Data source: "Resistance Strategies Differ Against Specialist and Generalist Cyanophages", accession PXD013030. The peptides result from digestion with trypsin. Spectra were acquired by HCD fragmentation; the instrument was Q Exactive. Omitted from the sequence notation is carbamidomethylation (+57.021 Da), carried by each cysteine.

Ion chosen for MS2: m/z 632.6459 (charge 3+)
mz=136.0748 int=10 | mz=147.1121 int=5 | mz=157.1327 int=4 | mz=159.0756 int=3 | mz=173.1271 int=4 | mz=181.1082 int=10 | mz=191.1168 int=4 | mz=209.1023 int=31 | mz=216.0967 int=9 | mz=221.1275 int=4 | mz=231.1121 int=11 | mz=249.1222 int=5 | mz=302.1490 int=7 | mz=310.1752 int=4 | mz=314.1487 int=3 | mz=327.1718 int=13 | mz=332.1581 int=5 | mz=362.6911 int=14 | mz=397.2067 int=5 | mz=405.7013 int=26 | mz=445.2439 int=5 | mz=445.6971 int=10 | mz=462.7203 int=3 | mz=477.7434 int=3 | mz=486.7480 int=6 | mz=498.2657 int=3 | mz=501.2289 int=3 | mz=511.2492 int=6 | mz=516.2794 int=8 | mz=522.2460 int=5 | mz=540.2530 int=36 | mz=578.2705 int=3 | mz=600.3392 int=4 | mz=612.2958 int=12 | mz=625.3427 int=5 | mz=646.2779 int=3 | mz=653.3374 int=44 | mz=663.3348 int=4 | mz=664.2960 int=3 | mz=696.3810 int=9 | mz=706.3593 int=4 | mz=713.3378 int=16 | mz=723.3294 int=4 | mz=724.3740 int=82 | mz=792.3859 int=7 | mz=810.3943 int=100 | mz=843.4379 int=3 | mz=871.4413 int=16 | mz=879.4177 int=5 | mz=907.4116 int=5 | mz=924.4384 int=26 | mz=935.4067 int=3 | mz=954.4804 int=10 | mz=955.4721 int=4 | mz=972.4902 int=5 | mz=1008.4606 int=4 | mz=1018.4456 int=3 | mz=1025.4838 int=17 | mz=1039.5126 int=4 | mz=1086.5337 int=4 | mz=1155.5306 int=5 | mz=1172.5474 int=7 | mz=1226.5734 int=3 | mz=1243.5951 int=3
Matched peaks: 147.1121 -> y1 | 310.1752 -> y2 | 397.2067 -> y3 | 511.2492 -> y4 | 612.2958 -> y5 | 713.3378 -> y6 | 810.3943 -> y7 | 405.7013 -> y7++ | 924.4384 -> y8 | 462.7203 -> y8++ | 1025.4838 -> y9 | 1172.5474 -> y10 | 1243.5951 -> y11 | 209.1023 -> b2 | 540.2530 -> b5 | 653.3374 -> b6 | 327.1718 -> b6++ | 724.3740 -> b7 | 362.6911 -> b7++ | 871.4413 -> b8 | 972.4902 -> b9 | 486.7480 -> b9++ | 1086.5337 -> b10 | 792.3859 -> y7-H2O | 907.4116 -> y8-NH3 | 1008.4606 -> y9-NH3 | 1155.5306 -> y10-NH3 | 578.2705 -> y10-NH3++ | 1226.5734 -> y11-NH3 | 522.2460 -> b5-H2O | 706.3593 -> b7-H2O | 954.4804 -> b9-H2O | 477.7434 -> b9-H2O++ | 181.1082 -> a2 | 625.3427 -> a6 | 696.3810 -> a7 | 216.0967 -> internal TN | 221.1275 -> internal FT-CO | 231.1121 -> internal FT-H2O | 249.1222 -> internal FT | 314.1487 -> internal PSF-H2O | 332.1581 -> internal PSF | 445.2439 -> internal PSFL | 501.2289 -> internal PTTNS | 516.2794 -> internal PSFLA | 136.0748 -> imm Y
Peptide: HAPSFLAFTNPTTNSYK
Posterior probability: 99%
Molecular formula: C87H126N22O26; Bond coverage: 13 of 16; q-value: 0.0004; Precursor neutral mass: 1894.916 Da